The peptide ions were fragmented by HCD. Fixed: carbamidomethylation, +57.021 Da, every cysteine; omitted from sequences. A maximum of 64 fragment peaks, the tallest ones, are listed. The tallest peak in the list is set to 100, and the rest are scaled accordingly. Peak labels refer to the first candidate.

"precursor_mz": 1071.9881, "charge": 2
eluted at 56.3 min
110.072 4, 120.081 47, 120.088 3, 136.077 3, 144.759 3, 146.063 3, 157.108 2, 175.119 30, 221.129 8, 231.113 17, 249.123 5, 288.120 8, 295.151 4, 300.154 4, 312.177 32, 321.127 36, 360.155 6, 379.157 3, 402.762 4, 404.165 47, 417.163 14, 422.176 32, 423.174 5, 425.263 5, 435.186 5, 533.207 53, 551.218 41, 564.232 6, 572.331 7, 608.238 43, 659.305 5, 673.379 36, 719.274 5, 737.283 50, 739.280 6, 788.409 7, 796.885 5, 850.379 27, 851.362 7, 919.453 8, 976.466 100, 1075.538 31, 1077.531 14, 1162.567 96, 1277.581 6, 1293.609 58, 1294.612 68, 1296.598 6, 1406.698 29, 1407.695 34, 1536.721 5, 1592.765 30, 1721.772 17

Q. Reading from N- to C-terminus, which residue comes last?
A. Residue: arginine (R).

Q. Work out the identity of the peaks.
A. 175.12 y1 +R | 312.18 y2 +H | 425.26 y3 +I | 572.33 y4 +F | 673.38 y5 +T | 788.41 y6 +D | 919.45 y7 +M | 976.47 y8 +G | 1075.54 y9 +V | 1162.57 y10 +S | 1293.61 y11 +M | 1406.70 y12 +L | 1592.77 y14 +GE | 796.89 y14(2+) | 321.13 b2 +(+42.01)-MF | 422.18 b3 +T | 551.22 b4 +E | 608.24 b5 +G | 737.28 b6 +E | 157.11 y1-H2O | 295.15 y2-NH3 | 404.17 b3-H2O | 533.21 b4-H2O | 719.27 b6-H2O | 146.06 a1 | 221.13 internal FT-CO | 231.11 internal FT-H2O | 249.12 internal FT | 288.12 internal TEG | 300.15 internal GEL | 417.16 internal TEGE | 435.19 internal FTEG | 110.07 immonium H | 120.08 immonium F | 1294.61 y11 13C | 1407.70 y12 13C

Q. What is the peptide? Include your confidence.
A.
* (+42.01)-MFTEGELMSVGMDTFIHR - 0.99

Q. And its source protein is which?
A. Serine/threonine-protein kinase STK11 (STK11, Q15831), residues 11 to 28.

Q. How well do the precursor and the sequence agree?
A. The theoretical value, m/z 1071.9865, yields a relative error of +1.5 ppm.

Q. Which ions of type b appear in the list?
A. b2, b3, b4, b5 and b6.